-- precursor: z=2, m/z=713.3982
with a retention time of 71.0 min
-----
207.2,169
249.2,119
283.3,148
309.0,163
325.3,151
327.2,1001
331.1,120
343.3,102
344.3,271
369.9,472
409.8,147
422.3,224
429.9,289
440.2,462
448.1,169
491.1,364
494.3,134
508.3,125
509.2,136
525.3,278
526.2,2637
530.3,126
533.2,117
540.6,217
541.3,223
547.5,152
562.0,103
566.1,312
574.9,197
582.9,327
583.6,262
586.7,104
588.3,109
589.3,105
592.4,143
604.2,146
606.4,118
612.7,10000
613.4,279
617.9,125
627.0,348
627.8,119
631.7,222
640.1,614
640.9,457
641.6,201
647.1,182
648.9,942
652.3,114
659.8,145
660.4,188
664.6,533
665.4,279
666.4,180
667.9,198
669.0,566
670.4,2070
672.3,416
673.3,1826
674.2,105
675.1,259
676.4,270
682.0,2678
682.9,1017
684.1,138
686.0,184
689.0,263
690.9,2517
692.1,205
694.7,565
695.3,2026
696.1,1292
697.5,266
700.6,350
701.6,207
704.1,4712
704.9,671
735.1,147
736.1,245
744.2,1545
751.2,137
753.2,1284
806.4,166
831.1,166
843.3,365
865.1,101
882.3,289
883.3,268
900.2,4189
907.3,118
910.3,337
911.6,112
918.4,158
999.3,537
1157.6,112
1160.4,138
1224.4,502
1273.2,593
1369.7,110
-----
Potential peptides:
1. SNPQVGVAFPYIK[+6.0201] [99%]
Mods: a heavy SILAC label on K13 | Calculated mass: 1424.7759 Da | Precursor error: +4.1 ppm | Explained intensity: 59% | Backbone bonds with an ion: 8 of 12 | Protein's organism: Mus musculus
Interpreted peaks:
422.3	y7++
526.2	y4
566.1	b6-NH3
582.9	b6
612.7	y11++
670.4	y12++
673.3	y5
674.2	y5 13C
682.0	b7
682.9	b7 13C
704.1	precursor-H2O++
736.1	b8-NH3
744.2	y6
753.2	b8
843.3	y7
900.2	y8 or b9
999.3	y9
1224.4	y11
1273.2	b12

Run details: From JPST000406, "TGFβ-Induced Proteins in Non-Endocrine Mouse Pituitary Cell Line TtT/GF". The biological material was derived from Mus musculus. Proteolytic enzyme: trypsin. Acquired on LTQ Orbitrap. Low-resolution MS/MS; allow 0.5 m/z on fragment masses.